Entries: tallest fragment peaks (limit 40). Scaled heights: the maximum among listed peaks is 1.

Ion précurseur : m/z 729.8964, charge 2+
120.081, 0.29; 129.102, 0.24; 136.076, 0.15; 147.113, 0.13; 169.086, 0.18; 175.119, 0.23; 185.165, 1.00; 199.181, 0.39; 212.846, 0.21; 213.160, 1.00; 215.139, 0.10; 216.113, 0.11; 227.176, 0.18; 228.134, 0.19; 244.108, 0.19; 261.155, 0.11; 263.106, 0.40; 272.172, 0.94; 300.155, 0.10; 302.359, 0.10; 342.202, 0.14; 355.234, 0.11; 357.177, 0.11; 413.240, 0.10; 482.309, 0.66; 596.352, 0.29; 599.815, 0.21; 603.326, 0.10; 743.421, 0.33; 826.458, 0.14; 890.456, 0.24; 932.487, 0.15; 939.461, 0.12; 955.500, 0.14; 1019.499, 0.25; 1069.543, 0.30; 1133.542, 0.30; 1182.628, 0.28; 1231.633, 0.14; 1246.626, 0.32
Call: IVLNEM(+15.99)FNPIPR
ID confidence: confident
Modified residues: oxidation on M6; Explained intensity: 66%; Stretches of unproven order: I1-V2, P9-I10
Labelled peaks: {"y1": 175.12, "y2": 272.17, "y4": 482.31, "y5": 596.35, "y6": 743.42, "y7": 890.46, "y8": 1019.50, "y9": 1133.54, "y10": 1246.63, "b2": 213.16, "y7-CH4SO": 826.46, "y8-CH4SO": 955.50, "y9-CH4SO": 1069.54, "y10-CH4SO": 1182.63, "a2": 185.17, "internal LN": 228.13, "internal LNE": 357.18, "immonium F": 120.08}

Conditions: Derived from Legionella pneumophila. Digestion was done with trypsin. Which instrument and fragmentation? Q Exactive and HCD.